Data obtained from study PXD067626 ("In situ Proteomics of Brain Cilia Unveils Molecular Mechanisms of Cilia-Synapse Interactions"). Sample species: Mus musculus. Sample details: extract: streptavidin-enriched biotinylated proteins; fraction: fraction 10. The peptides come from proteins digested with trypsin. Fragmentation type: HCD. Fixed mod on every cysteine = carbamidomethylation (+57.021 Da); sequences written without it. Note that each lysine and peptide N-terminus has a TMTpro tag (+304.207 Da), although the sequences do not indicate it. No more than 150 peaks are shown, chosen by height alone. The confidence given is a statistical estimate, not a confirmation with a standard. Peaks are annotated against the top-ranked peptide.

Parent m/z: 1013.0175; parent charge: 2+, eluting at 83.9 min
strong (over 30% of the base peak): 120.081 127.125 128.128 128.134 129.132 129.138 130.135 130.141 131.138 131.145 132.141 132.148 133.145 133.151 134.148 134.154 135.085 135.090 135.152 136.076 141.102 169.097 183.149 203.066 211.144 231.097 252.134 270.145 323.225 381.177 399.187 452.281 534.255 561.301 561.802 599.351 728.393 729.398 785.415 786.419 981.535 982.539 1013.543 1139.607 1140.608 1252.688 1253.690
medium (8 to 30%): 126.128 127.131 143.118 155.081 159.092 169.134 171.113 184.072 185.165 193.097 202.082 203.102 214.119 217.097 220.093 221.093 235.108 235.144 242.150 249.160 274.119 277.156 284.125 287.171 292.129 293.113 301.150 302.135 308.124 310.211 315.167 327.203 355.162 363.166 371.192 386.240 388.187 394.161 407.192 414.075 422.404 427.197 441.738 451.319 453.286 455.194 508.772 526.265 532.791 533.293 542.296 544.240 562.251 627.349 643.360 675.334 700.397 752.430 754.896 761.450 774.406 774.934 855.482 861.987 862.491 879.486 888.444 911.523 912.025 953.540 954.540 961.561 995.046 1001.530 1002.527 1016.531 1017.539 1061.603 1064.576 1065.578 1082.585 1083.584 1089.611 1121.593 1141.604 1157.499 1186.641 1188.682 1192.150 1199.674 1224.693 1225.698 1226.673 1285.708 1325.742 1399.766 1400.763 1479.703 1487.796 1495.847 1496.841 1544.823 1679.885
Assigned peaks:
220.093: y2 +NS
452.281: b1 +F
599.351: b2 +F
728.393: b3 +E
785.415: b4 +G
981.535: b6 +PV
1082.585: b7 +T
1139.607: b8 +G
1252.688: b9 +I
1399.766: b10 +F
202.082: y2-H2O
203.066: y2-NH3
301.150: y3-H2O
302.135: y3-NH3
1064.576: b7-H2O
1121.593: b8-H2O
700.397: a3
953.540: a6
1224.693: a9
274.119: int. FSG-H2O
284.125: int. EGP
292.129: int. FSG
308.124: int. SGY
407.192: int. SGYV
455.194: int. FSGY
120.081: immonium F
136.076: immonium Y
126.128: tag reporter
127.125: tag reporter
127.131: tag reporter
128.128: tag reporter
128.134: tag reporter
129.132: tag reporter
129.138: tag reporter
130.135: tag reporter
130.141: tag reporter
131.138: tag reporter
131.145: tag reporter
132.141: tag reporter
132.148: tag reporter
133.145: tag reporter
133.151: tag reporter
134.148: tag reporter
134.154: tag reporter
135.152: tag reporter
453.286: b1 13C
729.398: b3 13C
786.419: b4 13C
982.539: b6 13C
1140.608: b8 13C
1141.604: b8 13C2
1225.698: a9 13C
1253.690: b9 13C
First choice: FFEGPVTGIFSGYVNS (99%)
Explained intensity: 51% | Protein match: Exportin-2 (Cse1l, Q9ERK4) | Protein positions: 396-411 | Protein's organism: Mus musculus | Observed mass: 2024.020 Da | Cleavage: one end was not made by the enzyme | Residues whose order the peaks leave open: P5-V6, S11-V14, N15-S16